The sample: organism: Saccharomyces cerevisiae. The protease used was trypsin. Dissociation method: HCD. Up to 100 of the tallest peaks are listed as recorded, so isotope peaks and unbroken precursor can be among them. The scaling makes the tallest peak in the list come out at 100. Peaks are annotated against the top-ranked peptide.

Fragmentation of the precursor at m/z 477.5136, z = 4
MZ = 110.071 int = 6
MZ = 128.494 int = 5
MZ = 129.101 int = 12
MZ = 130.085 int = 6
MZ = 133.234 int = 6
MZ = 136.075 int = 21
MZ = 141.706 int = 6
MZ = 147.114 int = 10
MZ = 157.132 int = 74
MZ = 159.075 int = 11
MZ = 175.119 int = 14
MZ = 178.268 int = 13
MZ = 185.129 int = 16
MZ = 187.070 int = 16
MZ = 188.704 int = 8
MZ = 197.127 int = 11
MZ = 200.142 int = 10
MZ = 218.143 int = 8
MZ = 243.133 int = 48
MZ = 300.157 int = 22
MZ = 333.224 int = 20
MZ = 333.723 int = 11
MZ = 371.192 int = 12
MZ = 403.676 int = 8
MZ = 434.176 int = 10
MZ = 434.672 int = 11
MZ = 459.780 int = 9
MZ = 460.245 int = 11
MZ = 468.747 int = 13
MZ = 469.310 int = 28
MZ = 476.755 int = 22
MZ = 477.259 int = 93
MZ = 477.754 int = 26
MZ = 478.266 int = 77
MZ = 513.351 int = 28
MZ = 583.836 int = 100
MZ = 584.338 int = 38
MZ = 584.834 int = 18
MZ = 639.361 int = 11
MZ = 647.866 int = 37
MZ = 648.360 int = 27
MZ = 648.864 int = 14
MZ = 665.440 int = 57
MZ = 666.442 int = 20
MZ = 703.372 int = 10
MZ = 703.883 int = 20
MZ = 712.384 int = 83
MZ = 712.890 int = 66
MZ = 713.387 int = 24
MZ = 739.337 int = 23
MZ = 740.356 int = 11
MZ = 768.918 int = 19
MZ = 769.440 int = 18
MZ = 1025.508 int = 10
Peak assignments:
157.132: a2
159.075: DA-CO internal
175.119: y1
185.129: b2
187.070: DA internal
243.133: IE internal
300.157: b3
371.192: b4
513.351: y4
583.836: y10²⁺
584.338: y10²⁺ 13C
647.866: y11²⁺
712.384: y12²⁺
712.890: y12²⁺ 13C
713.387: y12²⁺ 13C2
Best candidate: AIDAIEQPSRPTDKPLR
Estimated confidence: secure, 99%
Mass error: -1.0 ppm; Share of listed intensity explained: 45%; Precursor neutral mass: 1906.025 Da; Peptide ends: one end was not made by the enzyme; Residues whose order the peaks leave open: A1-I2, P8-D13, K14-L16